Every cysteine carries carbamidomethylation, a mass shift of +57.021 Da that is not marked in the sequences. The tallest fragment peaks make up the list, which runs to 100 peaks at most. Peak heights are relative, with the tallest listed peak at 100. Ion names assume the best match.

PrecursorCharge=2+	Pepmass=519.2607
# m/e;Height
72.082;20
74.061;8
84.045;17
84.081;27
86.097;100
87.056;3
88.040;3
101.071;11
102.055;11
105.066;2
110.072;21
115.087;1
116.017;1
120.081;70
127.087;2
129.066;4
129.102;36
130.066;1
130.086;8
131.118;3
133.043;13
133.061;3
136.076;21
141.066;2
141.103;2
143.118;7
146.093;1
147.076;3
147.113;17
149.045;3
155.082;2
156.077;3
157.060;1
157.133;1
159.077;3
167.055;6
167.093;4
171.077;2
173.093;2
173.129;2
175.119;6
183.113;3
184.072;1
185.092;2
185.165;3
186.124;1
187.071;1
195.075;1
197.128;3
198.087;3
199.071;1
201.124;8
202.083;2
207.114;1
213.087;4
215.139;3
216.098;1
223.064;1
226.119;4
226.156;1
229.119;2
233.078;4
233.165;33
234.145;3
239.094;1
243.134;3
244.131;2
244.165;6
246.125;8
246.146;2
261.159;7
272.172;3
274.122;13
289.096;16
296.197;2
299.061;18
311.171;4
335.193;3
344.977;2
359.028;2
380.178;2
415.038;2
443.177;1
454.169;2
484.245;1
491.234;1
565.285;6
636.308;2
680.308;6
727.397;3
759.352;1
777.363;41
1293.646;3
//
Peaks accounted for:
y1 +K: 147.113
y2 +S: 234.145
y3 +T: 335.193
y5 +TE: 565.285
y6 +D: 680.308
y7 +P: 777.363
b2 +IF: 261.159
y1-H2O: 129.102
y1-NH3: 130.086
y7-H2O: 759.352
y7-H2O++: 380.178
a2: 233.165
internal PD-CO: 185.092
internal PD: 213.087
internal PDTE: 443.177
immonium T: 74.061
immonium E-H2O: 84.045
immonium K-NH3: 84.081
immonium L/I: 86.097
immonium D: 88.040
immonium E: 102.055
immonium F: 120.081
First choice: IFPDTETSK
Certainty: 0.99
Intensity explained: 58%; Backbone bonds with an ion: 6 of 8; Protein match: Trans-Golgi network integral membrane protein 2 (Tgoln2, Q62314); Protein's organism: Mus musculus; Measured neutral mass: 1036.507 Da

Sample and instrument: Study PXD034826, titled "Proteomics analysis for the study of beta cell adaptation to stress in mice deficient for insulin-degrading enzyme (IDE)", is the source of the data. organism=Mus musculus. Recorded for this sample: strain: NOD; material: pancreatic islets. The proteins were cleaved with trypsin. Spectrometer: timsTOF. The peak lists were processed by MaxQuant, which moves fragments of known charge to their 1+ m/z.